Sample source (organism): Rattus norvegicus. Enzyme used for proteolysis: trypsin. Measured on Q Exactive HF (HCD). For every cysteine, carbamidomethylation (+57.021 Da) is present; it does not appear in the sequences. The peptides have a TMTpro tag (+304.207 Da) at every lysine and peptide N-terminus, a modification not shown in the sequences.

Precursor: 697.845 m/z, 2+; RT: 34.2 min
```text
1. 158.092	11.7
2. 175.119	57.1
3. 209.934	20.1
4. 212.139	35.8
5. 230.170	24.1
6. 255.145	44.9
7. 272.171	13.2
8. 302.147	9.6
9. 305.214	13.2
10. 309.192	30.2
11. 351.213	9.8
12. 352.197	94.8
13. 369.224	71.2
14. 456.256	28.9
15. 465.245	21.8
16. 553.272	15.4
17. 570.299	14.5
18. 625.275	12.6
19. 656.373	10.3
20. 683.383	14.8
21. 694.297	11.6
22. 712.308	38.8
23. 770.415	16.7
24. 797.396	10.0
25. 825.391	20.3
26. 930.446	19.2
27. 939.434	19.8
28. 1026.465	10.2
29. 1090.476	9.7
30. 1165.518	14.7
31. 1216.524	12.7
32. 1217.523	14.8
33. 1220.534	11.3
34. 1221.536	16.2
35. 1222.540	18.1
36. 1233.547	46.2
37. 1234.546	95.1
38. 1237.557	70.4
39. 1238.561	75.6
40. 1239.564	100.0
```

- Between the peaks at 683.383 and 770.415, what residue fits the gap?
  A gap of 87.032 fits serine (S), residue mass 87.032.

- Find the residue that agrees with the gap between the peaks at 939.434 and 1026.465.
  Taking the difference yields 87.031, in agreement with serine (S), residue mass 87.032.

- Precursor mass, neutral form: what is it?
  Mass (neutral) 1393.675 Da, computed as (m/z − 1.00728) × 2.

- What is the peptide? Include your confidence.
  CCSINSPPR
Match probability: 0.99

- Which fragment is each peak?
  158.092 = y(1)-17, 175.119 = y(1), 255.145 = y(2)-17, 272.171 = y(2), 305.214 = tag ion, 351.213 = y(3)-18, 352.197 = y(3)-17, 369.224 = y(3), 456.256 = y(4), 465.245 = b(1), 553.272 = y(5)-17, 570.299 = y(5), 625.275 = b(2), 683.383 = y(6), 694.297 = b(3)-18, 712.308 = b(3), 770.415 = y(7), 797.396 = a(4), 825.391 = b(4), 930.446 = y(8), 939.434 = b(5), 1026.465 = b(6)

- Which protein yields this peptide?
  Vitamin D-binding protein (Gc, P04276), residues 452 to 460.

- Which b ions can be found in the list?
  b1, b2, b3, b4, b5 and b6.

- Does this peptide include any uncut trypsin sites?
  No site was missed.